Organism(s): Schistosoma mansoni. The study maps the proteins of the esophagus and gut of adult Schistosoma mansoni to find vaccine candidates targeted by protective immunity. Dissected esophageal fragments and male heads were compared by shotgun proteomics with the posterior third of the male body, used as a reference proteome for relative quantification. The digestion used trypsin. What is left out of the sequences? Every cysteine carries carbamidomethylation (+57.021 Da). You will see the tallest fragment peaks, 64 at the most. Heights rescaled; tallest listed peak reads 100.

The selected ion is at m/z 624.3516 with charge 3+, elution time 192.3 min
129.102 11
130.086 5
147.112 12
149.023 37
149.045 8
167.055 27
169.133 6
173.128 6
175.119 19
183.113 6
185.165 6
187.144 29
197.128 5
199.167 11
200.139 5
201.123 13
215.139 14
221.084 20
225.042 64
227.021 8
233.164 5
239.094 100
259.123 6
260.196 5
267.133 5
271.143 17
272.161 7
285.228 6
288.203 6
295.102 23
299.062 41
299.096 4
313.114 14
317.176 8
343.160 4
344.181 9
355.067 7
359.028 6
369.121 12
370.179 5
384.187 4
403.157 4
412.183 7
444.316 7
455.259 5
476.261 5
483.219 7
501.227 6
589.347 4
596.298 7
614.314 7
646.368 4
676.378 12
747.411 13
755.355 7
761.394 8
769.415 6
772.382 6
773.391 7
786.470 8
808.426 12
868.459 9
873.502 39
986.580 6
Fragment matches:
147.112 → y1
260.196 → y2
187.144 → y3++
444.316 → y4
786.470 → y8
873.502 → y9
986.580 → y10
215.139 → b2
344.181 → b3
772.382 → b7
129.102 → y1-H2O
130.086 → y1-NH3
197.128 → b2-H2O
755.355 → b7-NH3
Matches:
* TLELSNNLISGGLDALLK (confidence 99%)
Monoisotopic mass: 1870.0411 Da; Share of listed intensity explained: 21%; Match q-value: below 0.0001; Observed mass: 1870.033 Da